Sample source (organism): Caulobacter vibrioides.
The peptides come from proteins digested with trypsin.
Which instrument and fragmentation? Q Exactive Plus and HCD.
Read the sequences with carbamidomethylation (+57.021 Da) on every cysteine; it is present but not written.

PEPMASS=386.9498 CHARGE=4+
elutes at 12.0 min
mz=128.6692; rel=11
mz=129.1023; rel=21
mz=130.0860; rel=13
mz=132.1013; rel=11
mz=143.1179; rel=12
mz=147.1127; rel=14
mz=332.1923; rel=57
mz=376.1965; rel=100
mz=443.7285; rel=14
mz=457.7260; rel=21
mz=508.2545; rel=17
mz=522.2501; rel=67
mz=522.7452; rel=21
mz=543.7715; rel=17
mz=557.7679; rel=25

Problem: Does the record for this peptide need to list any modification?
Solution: No, nothing to report.

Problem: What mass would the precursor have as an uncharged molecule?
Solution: Evaluating 4 × (m/z − 1.00728) gives 1543.770 Da.

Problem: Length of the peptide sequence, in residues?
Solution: A total of 13 residues.

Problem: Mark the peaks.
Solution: 376.1965 (b6 2+), 522.2501 (b8 2+), 332.1923 (y3), 557.7679 (b9 2+), 457.7260 (b7 2+), 129.1023 (y1-H2O), 147.1127 (y1), 130.0860 (y1-NH3)

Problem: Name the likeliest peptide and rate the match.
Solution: ERPRPDYEAVGQK
Match confidence: 0.99

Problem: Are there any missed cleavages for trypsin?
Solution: No missed sites.